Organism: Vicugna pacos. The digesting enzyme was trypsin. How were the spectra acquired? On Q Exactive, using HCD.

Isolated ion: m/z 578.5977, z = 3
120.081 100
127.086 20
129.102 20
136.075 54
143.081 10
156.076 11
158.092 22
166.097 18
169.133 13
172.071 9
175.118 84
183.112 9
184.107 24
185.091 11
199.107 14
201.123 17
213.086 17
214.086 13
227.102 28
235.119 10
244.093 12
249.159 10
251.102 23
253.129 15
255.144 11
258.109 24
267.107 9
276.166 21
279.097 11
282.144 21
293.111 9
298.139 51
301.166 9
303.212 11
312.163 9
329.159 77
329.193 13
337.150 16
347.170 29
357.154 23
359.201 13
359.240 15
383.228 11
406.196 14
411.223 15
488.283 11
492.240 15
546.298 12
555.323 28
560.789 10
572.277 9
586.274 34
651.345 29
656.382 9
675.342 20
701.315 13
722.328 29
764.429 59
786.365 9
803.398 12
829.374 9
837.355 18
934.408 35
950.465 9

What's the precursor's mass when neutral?
With 1.00728 as the proton mass, (m/z − 1.00728) × 3 = 1732.771 Da.

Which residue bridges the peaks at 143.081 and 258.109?
The interval measures 115.028 and matches aspartate (D), residue mass 115.027.

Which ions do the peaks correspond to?
143.081 [b2] | 158.092 [y1-17] | 175.118 [y1] | 258.109 [b3] | 276.166 [y2] | 492.240 [y4] | 722.328 [y6] | 837.355 [y7] | 934.408 [y8]

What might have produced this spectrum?
AADLSDQVPDTESETR, confident, 99%